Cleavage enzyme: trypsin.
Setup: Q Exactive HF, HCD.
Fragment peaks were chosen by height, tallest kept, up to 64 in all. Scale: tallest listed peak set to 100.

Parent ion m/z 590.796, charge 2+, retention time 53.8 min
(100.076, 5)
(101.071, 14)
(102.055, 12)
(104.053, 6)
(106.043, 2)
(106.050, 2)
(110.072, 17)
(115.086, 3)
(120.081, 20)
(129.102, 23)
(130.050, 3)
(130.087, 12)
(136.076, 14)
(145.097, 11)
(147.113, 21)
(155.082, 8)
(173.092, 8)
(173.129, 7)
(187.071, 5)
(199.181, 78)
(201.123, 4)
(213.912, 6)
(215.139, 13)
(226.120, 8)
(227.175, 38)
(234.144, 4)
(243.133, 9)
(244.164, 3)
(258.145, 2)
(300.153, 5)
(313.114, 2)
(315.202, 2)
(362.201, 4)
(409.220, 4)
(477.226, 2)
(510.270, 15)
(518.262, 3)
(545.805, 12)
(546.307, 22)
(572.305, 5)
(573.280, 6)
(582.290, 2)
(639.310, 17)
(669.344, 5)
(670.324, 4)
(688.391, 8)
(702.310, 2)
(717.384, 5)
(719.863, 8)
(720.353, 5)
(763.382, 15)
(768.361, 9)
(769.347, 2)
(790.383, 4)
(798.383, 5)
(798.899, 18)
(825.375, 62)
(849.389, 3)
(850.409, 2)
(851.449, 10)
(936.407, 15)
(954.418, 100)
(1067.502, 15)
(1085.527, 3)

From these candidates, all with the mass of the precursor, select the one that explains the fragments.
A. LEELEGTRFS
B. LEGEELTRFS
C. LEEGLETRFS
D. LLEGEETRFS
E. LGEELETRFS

Option D.

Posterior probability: 0.99
Fragment annotation: 102.055 -> Imm-E | 106.050 -> y1 | 120.081 -> Imm-F | 187.071 -> internal EG | 199.181 -> a2 | 215.139 -> internal LE-CO | 227.175 -> b2 | 243.133 -> internal LE | 300.153 -> internal LEG | 409.220 -> y3 | 510.270 -> y4 | 582.290 -> parent-NH3++ | 639.310 -> y5 | 768.361 -> y6 | 825.375 -> y7 | 936.407 -> y8-H2O | 954.418 -> y8 | 1067.502 -> y9